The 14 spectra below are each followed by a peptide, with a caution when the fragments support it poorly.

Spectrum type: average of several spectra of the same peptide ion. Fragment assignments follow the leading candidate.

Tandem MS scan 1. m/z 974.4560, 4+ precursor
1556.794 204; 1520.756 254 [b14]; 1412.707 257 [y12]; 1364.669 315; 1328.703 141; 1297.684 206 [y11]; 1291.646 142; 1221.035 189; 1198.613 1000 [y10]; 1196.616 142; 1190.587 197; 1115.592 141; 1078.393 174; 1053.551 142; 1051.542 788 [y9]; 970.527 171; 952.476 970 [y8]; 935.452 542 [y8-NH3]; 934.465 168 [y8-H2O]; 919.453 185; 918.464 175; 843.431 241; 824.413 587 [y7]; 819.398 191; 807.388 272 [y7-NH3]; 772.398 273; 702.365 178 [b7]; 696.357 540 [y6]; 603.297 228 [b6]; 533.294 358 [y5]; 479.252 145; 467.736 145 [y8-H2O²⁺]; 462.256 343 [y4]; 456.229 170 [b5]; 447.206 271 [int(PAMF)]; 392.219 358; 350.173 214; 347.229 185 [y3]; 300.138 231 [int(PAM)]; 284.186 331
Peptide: GVPAMFVN(deam)GKYQLNPQGMDTSN(deam)MDVFVQQYADTVK
ID confidence: 0.65
Runners-up: GVPAMFVNGKYQLN(deam)PQGMDTSN(deam)MDVFVQQYADTVK, probability 0.20; GVPAMFVN(deam)GKYQLN(deam)PQGMDTSNMDVFVQQYADTVK, probability 0.05

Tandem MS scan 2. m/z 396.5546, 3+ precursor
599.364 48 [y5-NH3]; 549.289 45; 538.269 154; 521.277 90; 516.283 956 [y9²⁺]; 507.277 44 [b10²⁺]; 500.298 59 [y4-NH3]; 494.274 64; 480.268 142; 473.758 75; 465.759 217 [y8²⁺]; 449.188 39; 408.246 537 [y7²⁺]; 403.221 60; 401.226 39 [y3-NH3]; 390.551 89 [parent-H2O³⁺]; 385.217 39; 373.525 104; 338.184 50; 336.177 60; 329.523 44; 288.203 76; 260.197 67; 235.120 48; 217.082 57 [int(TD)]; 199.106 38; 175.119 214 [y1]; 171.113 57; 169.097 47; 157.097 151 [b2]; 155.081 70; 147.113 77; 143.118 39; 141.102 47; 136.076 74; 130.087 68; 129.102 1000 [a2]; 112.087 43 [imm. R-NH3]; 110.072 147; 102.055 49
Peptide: GVTDAQVVSRR
ID confidence: 0.90

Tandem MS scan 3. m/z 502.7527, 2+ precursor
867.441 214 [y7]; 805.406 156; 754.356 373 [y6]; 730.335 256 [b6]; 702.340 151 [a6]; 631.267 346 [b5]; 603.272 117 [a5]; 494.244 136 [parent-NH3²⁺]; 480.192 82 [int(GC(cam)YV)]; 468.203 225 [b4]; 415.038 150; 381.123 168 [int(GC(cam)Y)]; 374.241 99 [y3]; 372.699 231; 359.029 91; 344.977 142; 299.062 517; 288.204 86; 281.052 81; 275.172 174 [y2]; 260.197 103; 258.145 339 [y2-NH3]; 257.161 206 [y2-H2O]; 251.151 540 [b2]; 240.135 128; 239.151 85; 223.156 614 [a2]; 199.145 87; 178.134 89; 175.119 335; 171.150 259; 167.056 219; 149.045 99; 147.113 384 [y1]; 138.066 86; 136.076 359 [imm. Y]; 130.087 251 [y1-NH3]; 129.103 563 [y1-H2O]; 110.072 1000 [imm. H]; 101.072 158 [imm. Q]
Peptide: HLGC(cam)YVQK
ID confidence: 0.99

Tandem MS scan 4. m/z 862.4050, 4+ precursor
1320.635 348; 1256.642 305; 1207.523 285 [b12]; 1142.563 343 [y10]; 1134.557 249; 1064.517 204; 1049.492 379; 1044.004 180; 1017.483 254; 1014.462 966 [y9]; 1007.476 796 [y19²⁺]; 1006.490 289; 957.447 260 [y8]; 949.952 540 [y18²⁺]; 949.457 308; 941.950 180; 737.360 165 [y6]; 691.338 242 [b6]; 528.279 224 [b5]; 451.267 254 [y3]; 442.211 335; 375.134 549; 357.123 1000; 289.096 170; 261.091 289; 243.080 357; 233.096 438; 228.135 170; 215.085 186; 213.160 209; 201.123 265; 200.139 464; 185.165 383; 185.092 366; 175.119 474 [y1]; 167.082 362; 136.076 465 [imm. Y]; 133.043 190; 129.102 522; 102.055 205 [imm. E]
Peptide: GNDKLYGSEGADLLDGGEGN(deam)DLLKGGYGNDIYR
ID confidence: 0.90

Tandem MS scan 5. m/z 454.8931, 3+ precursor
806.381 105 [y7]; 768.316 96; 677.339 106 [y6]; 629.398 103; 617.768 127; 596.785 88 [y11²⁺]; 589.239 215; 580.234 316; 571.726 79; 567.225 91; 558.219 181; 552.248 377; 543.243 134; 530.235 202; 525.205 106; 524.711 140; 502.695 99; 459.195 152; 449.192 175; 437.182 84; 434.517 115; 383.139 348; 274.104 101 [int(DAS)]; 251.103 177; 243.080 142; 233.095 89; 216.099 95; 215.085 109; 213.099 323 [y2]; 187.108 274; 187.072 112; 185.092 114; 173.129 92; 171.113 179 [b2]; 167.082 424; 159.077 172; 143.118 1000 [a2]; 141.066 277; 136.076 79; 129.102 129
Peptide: GLDASIEHDIVHG
ID confidence: 0.90

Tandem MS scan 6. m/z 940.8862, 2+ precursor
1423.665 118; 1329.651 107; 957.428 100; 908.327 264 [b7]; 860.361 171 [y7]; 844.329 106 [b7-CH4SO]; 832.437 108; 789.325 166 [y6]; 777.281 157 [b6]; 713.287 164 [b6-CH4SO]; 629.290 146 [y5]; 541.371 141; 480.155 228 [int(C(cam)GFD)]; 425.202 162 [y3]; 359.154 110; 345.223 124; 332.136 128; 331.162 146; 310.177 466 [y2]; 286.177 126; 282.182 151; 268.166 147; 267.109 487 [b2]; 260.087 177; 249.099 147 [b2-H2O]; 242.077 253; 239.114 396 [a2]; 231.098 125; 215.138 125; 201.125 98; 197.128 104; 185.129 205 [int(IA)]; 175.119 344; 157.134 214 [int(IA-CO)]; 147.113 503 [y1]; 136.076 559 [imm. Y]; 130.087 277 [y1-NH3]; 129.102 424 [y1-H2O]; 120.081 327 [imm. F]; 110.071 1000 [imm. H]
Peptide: HEM(ox)SEFMIAC(cam)GFDYK
ID confidence: 0.90
Runners-up: HEMSEFM(ox)IAC(cam)GFDYK, probability 0.10

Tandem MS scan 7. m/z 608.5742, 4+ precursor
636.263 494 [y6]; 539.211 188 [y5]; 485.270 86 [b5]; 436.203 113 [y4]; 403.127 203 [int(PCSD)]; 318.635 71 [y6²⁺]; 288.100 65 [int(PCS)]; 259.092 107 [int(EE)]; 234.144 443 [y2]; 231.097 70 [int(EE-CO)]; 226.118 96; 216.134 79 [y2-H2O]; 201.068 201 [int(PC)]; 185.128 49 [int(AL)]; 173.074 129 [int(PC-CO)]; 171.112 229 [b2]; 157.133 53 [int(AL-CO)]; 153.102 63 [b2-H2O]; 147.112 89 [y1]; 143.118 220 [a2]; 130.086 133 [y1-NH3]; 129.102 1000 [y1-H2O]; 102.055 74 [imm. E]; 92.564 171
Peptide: GIDKAVTAAVEELKALSVPCSDSK
ID confidence: 0.90

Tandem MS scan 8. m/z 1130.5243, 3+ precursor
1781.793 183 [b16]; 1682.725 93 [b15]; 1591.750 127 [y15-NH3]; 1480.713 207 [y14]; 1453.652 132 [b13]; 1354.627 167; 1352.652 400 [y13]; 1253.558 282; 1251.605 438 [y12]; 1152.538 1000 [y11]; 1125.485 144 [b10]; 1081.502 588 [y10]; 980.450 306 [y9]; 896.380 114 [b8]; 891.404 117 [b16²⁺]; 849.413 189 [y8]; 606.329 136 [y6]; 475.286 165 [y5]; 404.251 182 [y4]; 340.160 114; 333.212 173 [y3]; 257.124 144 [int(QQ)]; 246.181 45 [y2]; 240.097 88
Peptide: GTDELNEHTQQTVDNVQQTVATMN(deam)QMAASVK
ID confidence: 0.99

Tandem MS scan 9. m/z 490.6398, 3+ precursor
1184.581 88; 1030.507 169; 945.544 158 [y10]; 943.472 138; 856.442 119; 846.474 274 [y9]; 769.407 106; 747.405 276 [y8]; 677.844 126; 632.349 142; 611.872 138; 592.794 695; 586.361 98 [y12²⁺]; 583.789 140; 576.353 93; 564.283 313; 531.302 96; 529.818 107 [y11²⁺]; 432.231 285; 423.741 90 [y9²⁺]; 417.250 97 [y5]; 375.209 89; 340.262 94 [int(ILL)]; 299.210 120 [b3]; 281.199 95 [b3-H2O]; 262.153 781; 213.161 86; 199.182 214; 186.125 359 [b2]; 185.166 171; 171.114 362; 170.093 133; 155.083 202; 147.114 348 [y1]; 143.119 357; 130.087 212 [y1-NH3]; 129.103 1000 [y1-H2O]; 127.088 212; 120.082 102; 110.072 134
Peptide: GKILLVVSDKGGVGK
ID confidence: 0.99

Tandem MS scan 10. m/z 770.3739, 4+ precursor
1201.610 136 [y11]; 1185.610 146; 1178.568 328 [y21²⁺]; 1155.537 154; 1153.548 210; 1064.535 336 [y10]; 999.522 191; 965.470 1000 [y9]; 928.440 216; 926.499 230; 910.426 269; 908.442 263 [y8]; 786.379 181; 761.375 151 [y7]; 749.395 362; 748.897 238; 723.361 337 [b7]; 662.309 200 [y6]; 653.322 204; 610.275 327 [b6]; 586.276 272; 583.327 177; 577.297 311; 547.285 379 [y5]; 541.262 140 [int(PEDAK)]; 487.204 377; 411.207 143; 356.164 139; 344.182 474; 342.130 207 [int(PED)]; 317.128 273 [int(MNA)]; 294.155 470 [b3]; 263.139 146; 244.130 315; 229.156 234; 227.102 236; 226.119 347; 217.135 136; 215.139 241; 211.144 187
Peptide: GHVMNALPEDAKAWVEEHVGFVDSAVDR
ID confidence: 0.90

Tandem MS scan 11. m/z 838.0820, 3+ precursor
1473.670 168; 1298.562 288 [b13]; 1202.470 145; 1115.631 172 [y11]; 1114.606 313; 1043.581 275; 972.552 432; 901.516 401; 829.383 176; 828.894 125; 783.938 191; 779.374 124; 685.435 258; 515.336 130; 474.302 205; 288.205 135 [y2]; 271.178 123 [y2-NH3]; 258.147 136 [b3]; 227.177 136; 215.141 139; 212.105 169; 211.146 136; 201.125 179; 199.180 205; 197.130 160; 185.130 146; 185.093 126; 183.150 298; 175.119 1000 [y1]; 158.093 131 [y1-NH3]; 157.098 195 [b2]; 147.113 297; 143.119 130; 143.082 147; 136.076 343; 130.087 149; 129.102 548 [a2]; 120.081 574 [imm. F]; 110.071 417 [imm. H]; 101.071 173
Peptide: GVTPVHFDSAN(deam)DGVAAASEAVN(deam)LLR
ID confidence: 0.90

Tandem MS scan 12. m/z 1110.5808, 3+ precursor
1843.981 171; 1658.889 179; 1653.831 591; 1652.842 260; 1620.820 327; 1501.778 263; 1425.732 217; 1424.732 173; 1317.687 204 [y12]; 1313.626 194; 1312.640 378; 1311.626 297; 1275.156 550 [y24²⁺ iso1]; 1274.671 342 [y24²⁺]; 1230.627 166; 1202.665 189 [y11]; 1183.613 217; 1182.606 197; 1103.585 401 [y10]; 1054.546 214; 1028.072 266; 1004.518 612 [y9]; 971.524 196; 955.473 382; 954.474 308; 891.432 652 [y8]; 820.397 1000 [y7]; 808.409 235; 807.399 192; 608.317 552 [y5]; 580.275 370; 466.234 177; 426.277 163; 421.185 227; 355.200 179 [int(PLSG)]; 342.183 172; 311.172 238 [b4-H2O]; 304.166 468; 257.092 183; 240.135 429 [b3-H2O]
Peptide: GLSAPLSGVPDVWAHGQGGLLDVVLAPDFAQSR
ID confidence: 0.90

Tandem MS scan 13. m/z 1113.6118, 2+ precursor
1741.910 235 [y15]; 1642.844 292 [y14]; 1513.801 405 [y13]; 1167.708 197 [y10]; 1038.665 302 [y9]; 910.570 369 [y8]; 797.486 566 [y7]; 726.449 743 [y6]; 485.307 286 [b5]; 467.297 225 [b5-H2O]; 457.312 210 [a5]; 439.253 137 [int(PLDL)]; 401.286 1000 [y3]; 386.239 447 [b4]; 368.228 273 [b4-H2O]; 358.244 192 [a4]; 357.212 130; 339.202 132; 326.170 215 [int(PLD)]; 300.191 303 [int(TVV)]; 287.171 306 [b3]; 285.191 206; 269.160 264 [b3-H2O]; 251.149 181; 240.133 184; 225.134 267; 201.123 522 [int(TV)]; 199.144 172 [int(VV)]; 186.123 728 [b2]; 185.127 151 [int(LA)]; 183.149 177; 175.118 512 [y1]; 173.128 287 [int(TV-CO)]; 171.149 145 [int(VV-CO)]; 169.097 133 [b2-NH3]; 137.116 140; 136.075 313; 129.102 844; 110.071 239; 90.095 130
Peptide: GKTVVVEGC(cam)EEKLAPLDLIR
ID confidence: 0.99

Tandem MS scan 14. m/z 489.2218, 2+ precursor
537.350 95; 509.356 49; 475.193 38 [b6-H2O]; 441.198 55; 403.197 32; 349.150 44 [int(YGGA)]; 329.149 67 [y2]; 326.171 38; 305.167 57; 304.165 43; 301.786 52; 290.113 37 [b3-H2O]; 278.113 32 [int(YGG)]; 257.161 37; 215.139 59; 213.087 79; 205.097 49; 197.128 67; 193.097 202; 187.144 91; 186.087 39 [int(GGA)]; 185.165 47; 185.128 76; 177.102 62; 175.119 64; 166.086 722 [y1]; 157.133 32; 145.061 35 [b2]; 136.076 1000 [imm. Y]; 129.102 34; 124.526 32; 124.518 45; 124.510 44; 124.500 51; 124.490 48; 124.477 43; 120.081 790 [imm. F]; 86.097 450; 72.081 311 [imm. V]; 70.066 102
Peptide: GSYGGAVGYF
ID confidence: 0.90

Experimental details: Sample origin: Escherichia coli. Dissociation method: HCD.